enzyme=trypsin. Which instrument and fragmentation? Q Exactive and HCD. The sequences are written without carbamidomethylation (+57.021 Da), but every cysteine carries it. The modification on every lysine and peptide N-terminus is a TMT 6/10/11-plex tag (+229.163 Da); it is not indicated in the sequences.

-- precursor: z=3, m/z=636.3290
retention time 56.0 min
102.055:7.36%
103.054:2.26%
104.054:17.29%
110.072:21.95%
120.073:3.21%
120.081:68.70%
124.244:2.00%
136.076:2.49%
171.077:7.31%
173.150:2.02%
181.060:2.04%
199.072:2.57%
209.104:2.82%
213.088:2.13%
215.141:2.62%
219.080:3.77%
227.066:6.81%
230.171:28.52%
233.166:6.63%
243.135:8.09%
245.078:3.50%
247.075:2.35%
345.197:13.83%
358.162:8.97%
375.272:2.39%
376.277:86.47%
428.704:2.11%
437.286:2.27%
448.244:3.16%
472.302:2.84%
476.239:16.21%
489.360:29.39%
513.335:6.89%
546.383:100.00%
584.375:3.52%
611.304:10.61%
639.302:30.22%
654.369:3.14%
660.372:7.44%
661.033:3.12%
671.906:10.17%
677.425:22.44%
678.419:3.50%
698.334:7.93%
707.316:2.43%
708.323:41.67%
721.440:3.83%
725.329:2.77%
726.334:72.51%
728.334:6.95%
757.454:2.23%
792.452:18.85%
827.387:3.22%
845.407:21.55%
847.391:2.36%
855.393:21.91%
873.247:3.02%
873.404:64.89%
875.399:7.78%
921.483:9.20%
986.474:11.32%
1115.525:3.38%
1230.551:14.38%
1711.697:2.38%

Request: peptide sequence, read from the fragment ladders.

The neutral mass is 1905.965 Da for the 3+ precursor at m/z 636.3290.

y ladder (C-terminus first), start = water + proton (19.018):
y1 376.277: +357.259 = K(+229.16)
y2 489.360: +113.083 = L/I
y3 546.383: +57.023 = G
y4 677.425: +131.042 = M
y5 792.452: +115.027 = D
y6 921.483: +129.031 = E
Subtract the last y ion from the whole peptide (MH+): 985.49 = an unread stretch

b ladder, starting at 1.007 for a proton, read from the N-terminus:
b1 345.197: +344.190 = D with the terminal +229.16
b2 476.239: +131.042 = M
b3 639.302: +163.063 = Y
b4 726.334: +87.032 = S
b5 873.404: +147.070 = F
b6 986.474: +113.070 = L/I
b7 1115.525: +129.051 = E
b8 1230.551: +115.026 = D

The peptide comes out as DMYSFLEDMGLK, calculated mass 1905.962 Da. The steps do not tell L from I, so the letters chosen there are not shown by the ladders.

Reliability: confident, 99%
Peak assignments:
y1	376.277
y2	489.360
y3	546.383
y4	677.425
y5	792.452
y6	921.483
b1	345.197
b2	476.239
b3	639.302
b4	726.334
b5	873.404
b6	986.474
b7	1115.525
b8	1230.551
b4-H2O	708.323
b5-H2O	855.393
a2	448.244
a3	611.304
a5	845.407
int LE-CO	215.141
int DM-CO	219.080
int ED-H2O	227.066
int LE	243.135
int ED	245.078
int DM	247.075
int LED	358.162
immonium E	102.055
immonium M	104.054
immonium F	120.081
immonium Y	136.076
intact tag	230.171